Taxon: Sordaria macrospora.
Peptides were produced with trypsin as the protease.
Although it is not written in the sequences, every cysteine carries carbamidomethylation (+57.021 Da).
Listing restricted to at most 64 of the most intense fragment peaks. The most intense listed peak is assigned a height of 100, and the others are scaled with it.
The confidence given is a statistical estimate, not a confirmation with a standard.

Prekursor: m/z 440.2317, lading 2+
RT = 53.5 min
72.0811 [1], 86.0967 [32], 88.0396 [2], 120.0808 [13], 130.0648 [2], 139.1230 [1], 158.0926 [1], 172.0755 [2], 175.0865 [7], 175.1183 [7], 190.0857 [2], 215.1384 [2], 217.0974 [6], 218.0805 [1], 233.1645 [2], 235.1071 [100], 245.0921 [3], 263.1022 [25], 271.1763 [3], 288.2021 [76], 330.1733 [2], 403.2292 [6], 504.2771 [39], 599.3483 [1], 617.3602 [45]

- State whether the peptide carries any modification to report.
  No, there is none to report.

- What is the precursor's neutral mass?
  878.449 Da; that is (m/z − 1.00728) times 2.

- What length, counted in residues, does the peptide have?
  Peptide length = 7 residues.

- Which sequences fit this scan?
  DFITDLR
How sure: 99%

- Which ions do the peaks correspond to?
  a2 = 235.11, y2 = 288.20, y5 = 617.36, y4 = 504.28, L/I immonium = 86.10, b2 = 263.10, F immonium = 120.08, y1 = 175.12, y3 = 403.23, y2-NH3 = 271.18, b2-H2O = 245.09, a1 = 88.04, internal IT = 215.14, y5-H2O = 599.35, y1-NH3 = 158.09

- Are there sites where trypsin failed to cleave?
  No.

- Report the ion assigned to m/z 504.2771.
  You are looking at y4 at m/z 504.2771, which corresponds to the last 4 residues (TDLR), charge 1+.